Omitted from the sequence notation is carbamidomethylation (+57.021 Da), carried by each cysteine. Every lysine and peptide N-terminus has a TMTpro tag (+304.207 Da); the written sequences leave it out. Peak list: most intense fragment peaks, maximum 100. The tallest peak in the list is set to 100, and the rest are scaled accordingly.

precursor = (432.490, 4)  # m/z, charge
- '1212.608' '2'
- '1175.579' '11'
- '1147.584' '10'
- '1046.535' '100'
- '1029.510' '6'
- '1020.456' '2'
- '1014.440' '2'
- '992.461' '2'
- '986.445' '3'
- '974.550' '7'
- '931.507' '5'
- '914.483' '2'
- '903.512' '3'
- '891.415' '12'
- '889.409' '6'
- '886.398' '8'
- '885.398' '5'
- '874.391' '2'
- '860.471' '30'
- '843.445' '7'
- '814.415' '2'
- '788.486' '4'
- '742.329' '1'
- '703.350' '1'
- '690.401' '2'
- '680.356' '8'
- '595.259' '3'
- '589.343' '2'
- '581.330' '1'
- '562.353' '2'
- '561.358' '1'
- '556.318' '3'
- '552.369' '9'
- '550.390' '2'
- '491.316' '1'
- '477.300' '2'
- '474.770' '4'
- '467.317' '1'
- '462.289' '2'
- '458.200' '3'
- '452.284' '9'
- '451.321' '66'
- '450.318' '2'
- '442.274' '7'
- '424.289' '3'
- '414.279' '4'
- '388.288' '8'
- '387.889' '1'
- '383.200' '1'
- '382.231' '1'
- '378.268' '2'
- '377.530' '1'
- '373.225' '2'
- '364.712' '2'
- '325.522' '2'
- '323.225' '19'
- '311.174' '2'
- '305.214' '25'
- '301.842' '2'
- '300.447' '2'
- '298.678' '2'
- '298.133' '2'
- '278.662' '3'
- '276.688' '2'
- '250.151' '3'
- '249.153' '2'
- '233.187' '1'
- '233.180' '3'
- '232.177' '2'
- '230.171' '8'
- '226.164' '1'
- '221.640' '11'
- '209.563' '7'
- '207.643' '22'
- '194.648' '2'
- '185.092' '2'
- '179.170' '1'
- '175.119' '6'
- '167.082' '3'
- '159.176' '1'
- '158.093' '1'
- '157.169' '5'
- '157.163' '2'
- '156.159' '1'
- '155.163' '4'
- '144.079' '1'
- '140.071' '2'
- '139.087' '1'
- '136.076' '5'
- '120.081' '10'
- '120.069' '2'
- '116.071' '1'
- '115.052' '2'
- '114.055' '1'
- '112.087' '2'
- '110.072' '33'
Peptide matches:
* FHRDADETK (prob. 99%)
Elemental formula: C63[13C]14H121N17[15N]4O23 | Intensity explained: 58% | Neutral mass: 1725.931 Da | Order not fixed by the main ion series: none
Fragment matches: 451.321 y(1)+, 226.164 y(1)++, 552.369 y(2)+, 276.688 y(2)++, 452.284 b(1)+, 589.343 b(2)+, 373.225 b(3)++, 249.153 b(3)+++, 860.471 b(4)+, 931.507 b(5)+, 311.174 b(5)+++, 1046.535 b(6)+, 1175.579 b(7)+, 364.712 b(3)-NH3++, 843.445 b(4)-NH3+, 914.483 b(5)-NH3+, 1029.510 b(6)-NH3+, 424.289 a(1)+, 903.512 a(5)+, 1147.584 a(7)+, 458.200 internal RDAD, 110.072 imm H, 112.087 imm R-NH3, 120.081 imm F, 305.214 intact tag

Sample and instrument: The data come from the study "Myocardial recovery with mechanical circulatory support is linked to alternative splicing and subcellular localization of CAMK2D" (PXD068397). This sample is of Homo sapiens origin. Peptides were generated by digestion with trypsin. The instrument used was Q Exactive HF-X. The peak lists were processed by MaxQuant, which moves fragments of known charge to their 1+ m/z.